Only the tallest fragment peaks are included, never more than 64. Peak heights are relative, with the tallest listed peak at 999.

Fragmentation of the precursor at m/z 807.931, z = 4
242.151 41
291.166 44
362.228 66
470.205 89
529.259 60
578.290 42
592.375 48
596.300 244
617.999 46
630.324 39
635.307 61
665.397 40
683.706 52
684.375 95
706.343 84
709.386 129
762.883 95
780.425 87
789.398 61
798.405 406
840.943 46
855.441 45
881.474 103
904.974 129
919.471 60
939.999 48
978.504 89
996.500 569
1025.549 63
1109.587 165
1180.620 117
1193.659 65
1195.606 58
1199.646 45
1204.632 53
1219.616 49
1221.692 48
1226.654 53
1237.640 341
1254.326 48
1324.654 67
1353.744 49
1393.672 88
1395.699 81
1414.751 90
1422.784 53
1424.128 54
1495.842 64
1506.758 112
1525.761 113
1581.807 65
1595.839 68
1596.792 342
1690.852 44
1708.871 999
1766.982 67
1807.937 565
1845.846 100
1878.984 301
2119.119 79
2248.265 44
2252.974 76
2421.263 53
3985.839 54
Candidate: N[Deamidated]GESVKLHLETDSLALVALGALDTALYAAGSK, likely
Observed mass: 3227.695 Da
Ion assignments: 291.166 [y_3], 596.300 [y_6], 709.386 [y_7], 780.425 [y_8], 881.474 [y_9], 996.500 [y_10], 1109.587 [y_11], 1180.620 [y_12], 1237.640 [y_13], 1324.654 [b_12], 706.343 [b_13(2+)], 762.883 [b_14(2+)], 798.405 [b_15(2+)], 1708.871 [b_16], 1807.937 [b_17], 1878.984 [b_18], 939.999 [b_18(2+)], 683.706 [b_20(3+)], 578.290 [y_6-H2O], 978.504 [y_10-H2O], 1219.616 [y_13-H2O], 1393.672 [b_13-H2O], 1506.758 [b_14-H2O], 789.398 [b_15-H2O(2+)], 1690.852 [b_16-H2O], 242.151 [internal ALG]

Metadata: The sample was obtained from Homo sapiens. Digest: trypsin. Source instrument: maXis.